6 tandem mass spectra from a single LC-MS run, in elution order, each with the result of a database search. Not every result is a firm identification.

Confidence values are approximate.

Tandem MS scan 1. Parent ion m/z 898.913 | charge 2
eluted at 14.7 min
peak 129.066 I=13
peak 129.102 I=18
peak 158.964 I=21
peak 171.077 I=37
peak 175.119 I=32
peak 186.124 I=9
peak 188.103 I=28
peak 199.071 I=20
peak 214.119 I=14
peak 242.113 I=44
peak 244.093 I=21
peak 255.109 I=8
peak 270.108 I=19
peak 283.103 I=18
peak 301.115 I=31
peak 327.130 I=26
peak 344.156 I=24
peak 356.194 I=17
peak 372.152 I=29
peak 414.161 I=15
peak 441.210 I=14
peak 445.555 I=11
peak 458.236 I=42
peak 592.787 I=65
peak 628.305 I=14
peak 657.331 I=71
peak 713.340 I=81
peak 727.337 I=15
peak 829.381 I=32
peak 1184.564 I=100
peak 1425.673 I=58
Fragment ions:
175.12	y1
458.24	y4
657.33	y7
829.38	y9
1184.56	y13
592.79	y13^2+
628.31	y14^2+
1425.67	y16
713.34	y16^2+
244.09	b3
301.12	b4
372.15	b5
344.16	y3-NH3
441.21	y4-NH3
283.10	b4-H2O
129.07	internal AG
171.08	internal P[+15.9949]G
186.12	internal GK
242.11	internal GAP[+15.9949]
356.19	internal P[+15.9949]GGK
Rank 1: GDAGAP[+15.9949]GAP[+15.9949]GGKGDAGAPGER (40%)

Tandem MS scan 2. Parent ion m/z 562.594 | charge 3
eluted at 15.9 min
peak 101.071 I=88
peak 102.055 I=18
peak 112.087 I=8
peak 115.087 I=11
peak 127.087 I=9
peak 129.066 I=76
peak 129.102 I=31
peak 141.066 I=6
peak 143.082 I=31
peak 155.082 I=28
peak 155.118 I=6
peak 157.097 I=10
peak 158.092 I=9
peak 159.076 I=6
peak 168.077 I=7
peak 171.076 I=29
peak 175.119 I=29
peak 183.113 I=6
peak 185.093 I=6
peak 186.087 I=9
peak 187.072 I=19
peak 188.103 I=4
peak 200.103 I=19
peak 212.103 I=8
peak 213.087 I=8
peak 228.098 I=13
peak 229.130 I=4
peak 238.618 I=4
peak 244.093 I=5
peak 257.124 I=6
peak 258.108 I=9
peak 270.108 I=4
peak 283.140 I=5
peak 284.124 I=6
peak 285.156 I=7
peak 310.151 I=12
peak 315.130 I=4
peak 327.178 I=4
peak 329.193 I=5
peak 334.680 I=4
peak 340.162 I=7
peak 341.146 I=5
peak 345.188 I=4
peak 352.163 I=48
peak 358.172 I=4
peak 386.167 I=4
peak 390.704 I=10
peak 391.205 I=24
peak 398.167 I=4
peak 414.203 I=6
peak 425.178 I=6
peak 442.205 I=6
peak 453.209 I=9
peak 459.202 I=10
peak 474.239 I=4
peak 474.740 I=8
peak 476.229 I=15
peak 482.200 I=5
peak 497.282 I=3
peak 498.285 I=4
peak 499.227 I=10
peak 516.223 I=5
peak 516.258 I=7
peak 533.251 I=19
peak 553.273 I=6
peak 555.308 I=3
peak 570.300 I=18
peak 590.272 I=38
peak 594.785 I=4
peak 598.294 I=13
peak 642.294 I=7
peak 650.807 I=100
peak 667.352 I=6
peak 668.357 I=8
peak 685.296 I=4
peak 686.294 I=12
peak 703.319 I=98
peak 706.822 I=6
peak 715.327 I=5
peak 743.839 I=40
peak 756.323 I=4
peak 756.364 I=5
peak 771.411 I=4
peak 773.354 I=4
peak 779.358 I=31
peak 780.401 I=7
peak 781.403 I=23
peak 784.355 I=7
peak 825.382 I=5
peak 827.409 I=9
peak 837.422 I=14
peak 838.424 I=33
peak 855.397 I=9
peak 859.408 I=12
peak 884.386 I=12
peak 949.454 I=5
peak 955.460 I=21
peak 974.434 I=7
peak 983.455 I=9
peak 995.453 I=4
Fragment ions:
175.12	y1
476.23	y4
238.62	y4^2+
533.25	y5
590.27	y6
703.32	y7
352.16	y7^2+
859.41	y9
974.43	y10
650.81	y13^2+
715.33	y14^2+
743.84	y15^2+
779.36	y16^2+
129.07	b2
200.10	b3
257.12	b4
386.17	b5
884.39	b10
983.46	b11
158.09	y1-NH3
459.20	y4-NH3
516.22	y5-NH3
686.29	y7-NH3
642.29	y13-NH3^2+
706.82	y14-NH3^2+
101.07	a2
229.13	a4
358.17	a5
955.46	a11
115.09	internal AA-CO
129.10	internal GV-CO
143.08	internal AA
157.10	internal GV
159.08	internal GE-CO
171.08	internal P[+15.9949]G
187.07	internal GE
228.10	internal P[+15.9949]GG
258.11	internal AGE
327.18	internal P[+15.9949]GR
341.15	internal P[+15.9949]GGP[+15.9949]
398.17	internal P[+15.9949]GGP[+15.9949]G
442.21	internal P[+15.9949]GRD
499.23	internal P[+15.9949]GRDG
598.29	internal P[+15.9949]GRDGV
102.06	Imm-E
112.09	Imm-R-NH3
Rank 1: GAAGEP[+15.9949]GRDGVP[+15.9949]GGP[+15.9949]GMR (70%); or GAAGEP[+15.9949]GRDGVP[+15.9949]GGPGM[+15.9949]R (5%)

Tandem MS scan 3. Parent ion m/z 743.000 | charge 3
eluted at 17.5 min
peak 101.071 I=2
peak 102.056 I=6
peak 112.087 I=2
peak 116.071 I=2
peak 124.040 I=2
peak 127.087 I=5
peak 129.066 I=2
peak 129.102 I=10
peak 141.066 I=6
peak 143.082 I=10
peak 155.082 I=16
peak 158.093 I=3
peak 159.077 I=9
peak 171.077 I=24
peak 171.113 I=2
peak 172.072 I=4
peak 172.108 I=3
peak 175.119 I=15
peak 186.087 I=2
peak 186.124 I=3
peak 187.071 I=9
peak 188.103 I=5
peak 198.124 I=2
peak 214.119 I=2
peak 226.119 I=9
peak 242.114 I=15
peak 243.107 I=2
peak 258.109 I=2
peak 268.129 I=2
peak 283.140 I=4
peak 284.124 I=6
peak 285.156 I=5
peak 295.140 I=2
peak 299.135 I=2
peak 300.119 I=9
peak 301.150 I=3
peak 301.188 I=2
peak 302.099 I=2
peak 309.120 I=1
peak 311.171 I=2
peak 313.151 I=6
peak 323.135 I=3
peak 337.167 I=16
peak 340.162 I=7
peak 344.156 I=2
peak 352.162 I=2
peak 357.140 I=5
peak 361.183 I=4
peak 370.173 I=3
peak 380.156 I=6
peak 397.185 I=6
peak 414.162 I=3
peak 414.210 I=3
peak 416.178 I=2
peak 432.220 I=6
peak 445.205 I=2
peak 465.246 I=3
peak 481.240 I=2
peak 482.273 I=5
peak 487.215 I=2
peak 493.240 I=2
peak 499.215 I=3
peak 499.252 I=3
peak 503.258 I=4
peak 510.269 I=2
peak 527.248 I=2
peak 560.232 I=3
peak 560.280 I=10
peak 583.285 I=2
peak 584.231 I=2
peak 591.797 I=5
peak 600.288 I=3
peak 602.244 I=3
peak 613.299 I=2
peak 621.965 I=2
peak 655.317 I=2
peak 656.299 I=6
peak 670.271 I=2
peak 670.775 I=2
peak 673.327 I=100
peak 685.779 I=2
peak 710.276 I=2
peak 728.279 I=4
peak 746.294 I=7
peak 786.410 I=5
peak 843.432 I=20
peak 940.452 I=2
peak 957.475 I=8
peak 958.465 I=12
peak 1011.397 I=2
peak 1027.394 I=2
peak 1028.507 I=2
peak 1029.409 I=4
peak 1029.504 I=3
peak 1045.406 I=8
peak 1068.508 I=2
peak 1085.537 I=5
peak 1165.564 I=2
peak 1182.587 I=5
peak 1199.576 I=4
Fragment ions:
175.12	y1
361.18	y3
432.22	y4
503.26	y5
560.28	y6
673.33	y7
337.17	y7^2+
786.41	y8
843.43	y9
957.48	y10
1028.51	y11
1085.54	y12
1182.59	y13
591.80	y13^2+
187.07	b2
302.10	b3
487.22	b5
602.24	b6
746.29	b8
1045.41	b11
158.09	y1-NH3
344.16	y3-NH3
414.21	y4-H2O
655.32	y7-H2O
656.30	y7-NH3
940.45	y10-NH3
1068.51	y12-NH3
1165.56	y13-NH3
583.29	y13-NH3^2+
584.23	b6-H2O
728.28	b8-H2O
1027.39	b11-H2O
159.08	a2
101.07	internal GA-CO
127.09	internal PG-CO
129.07	internal GA
143.08	internal AA
155.08	internal PG
171.08	internal P[+15.9949]G
171.11	internal GL
172.07	internal NG
186.09	internal AN
186.12	internal GK
226.12	internal PGA
242.11	internal P[+15.9949]GA
243.11	internal GAN
258.11	internal GSP[+15.9949]
284.12	internal GEP
285.16	internal NGL
300.12	internal P[+15.9949]GE
301.15	internal DGK
313.15	internal P[+15.9949]GAA
340.16	internal PGAN
370.17	internal P[+15.9949]GAAG
397.19	internal PGANG
416.18	internal DGKD
499.22	internal P[+15.9949]GAAGE
510.27	internal PGANGL
102.06	Imm-E
112.09	Imm-R-NH3
1029.50	y11 isotope
Rank 1: GEDGKDGSP[+15.9949]GEPGANGLP[+15.9949]GAAGER (70%)

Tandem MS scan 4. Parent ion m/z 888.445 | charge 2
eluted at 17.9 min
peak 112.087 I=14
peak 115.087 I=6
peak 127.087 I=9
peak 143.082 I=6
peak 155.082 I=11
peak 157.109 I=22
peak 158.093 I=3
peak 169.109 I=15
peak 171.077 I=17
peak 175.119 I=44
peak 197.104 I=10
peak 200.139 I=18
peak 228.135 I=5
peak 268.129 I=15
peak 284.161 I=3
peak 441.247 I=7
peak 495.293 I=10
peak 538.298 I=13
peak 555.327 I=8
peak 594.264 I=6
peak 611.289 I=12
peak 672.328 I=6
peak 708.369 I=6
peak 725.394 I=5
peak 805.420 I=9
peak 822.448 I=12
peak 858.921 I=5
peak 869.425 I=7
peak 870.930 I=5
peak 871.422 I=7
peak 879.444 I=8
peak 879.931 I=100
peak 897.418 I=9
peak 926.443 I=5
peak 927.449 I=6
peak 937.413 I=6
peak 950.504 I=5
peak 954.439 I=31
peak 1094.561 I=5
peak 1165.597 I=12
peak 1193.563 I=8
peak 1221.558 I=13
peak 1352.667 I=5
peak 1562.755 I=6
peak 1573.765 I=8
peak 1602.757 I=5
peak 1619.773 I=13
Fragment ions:
175.12	y1
555.33	y5
725.39	y7
822.45	y8
950.50	y10
1094.56	y12
1165.60	y13
1562.76	y17
1619.77	y18
611.29	b6
897.42	b10
954.44	b11
1221.56	b14
157.11	y1-H2O
158.09	y1-NH3
441.25	y4-NH3
538.30	y5-NH3
708.37	y7-NH3
805.42	y8-NH3
1602.76	y18-NH3
197.10	b2-NH3
594.26	b6-NH3
937.41	b11-NH3
869.43	a10
926.44	a11
1193.56	a14
879.44	prec-H2O^2+
879.93	prec-NH3^2+
127.09	internal GP-CO
143.08	internal P[+15.9949]G-CO
155.08	internal GP
171.08	internal P[+15.9949]G
268.13	internal GPP[+15.9949]
284.16	internal P[+15.9949]GL
112.09	Imm-R-NH3
Rank 1: RGPNGEAGSAGPP[+15.9949]GPP[+15.9949]GLR (75%)

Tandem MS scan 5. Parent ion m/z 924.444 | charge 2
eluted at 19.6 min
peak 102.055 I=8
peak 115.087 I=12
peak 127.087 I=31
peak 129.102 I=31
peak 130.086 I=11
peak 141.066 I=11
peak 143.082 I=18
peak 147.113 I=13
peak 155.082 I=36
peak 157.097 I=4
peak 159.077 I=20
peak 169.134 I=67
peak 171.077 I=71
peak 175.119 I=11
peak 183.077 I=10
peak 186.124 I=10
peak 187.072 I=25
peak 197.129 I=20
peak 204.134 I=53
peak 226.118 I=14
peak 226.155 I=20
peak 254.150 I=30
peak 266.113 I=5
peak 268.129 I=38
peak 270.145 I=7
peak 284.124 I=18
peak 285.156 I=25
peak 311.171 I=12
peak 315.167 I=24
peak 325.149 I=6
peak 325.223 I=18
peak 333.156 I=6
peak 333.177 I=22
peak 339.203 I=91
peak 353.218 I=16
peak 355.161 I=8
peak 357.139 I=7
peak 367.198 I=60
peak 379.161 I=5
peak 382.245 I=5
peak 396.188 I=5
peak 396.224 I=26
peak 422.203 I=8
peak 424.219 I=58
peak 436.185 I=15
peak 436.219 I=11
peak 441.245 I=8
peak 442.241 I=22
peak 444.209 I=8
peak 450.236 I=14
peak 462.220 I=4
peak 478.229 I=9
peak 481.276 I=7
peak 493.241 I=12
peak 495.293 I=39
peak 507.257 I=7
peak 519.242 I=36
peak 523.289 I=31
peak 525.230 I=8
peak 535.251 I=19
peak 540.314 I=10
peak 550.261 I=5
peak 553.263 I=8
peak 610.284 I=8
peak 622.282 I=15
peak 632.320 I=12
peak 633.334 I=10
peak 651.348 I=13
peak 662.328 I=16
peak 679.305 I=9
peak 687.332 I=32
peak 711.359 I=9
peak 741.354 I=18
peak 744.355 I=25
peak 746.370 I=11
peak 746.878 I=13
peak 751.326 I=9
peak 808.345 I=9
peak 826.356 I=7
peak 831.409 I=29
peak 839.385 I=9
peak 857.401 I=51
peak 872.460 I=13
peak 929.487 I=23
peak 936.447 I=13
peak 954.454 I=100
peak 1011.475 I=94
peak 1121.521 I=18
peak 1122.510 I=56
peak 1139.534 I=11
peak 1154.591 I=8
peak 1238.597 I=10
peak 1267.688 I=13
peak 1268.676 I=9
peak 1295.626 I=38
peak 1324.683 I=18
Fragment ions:
147.11	y1
204.13	y2
333.18	y3
462.22	y4
519.24	y5
687.33	y7
744.36	y8
857.40	y9
954.45	y10
1011.48	y11
1139.53	y12
1238.60	y13
1295.63	y14
746.37	y16^2+
831.41	y18^2+
187.07	b2
357.14	b4
553.26	b6
610.28	b7
129.10	y1-H2O
130.09	y1-NH3
186.12	y2-H2O
315.17	y3-H2O
444.21	y4-H2O
839.39	y9-H2O
936.45	y10-H2O
1121.52	y12-H2O
1122.51	y12-NH3
436.19	b5-H2O
535.25	b6-H2O
159.08	a2
226.12	internal GPA
254.15	internal GPV
268.13	internal P[+15.9949]GP
285.16	internal GVQ
311.17	internal GPVG
325.15	internal GPP[+15.9949]G
353.22	internal PVGV
355.16	internal PAGE
367.20	internal P[+15.9949]GPV
396.19	internal QGPP[+15.9949]
424.22	internal P[+15.9949]GPVG
436.22	internal PP[+15.9949]GPA
481.28	internal PVGVQ
493.24	internal PP[+15.9949]GPAG
523.29	internal P[+15.9949]GPVGV
525.23	internal P[+15.9949]GPAGE
102.06	Imm-E
746.88	y16^2+ isotope
Rank 1: GEP[+15.9949]GPVGVQGPP[+15.9949]GPAGEEGK (70%)

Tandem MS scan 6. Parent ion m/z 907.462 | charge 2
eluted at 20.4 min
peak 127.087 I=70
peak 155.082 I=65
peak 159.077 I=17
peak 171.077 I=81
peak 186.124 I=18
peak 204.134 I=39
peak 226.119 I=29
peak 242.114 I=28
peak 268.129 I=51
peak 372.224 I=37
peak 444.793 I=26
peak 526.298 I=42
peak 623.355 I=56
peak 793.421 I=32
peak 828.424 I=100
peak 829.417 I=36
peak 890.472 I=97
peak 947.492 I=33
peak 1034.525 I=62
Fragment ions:
204.13	y2
372.22	y4
526.30	y6
623.36	y7
793.42	y9
890.47	y10
947.49	y11
1034.53	y12
828.42	y19^2+
159.08	b2
186.12	y2-H2O
127.09	internal GP-CO
155.08	internal GP
171.08	internal P[+15.9949]G
226.12	internal GPA
242.11	internal GPS
268.13	internal GPP[+15.9949]
Rank 1: TGPP[+15.9949]GPSGISGPP[+15.9949]GPPGPAGK (35%)

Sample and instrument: Organism of origin: Homo sapiens. Laser capture microdissection of IFM or fascicle from 8 µm longitudinal sections, in-solution tryptic digestion, nanoLC (Ultimate 3000) on Q Exactive Orbitrap MS/MS. Sample conditions: material: Achilles tendon; extract: fascicle (laser capture). Enzyme used for proteolysis: trypsin. Instrument | Q Exactive.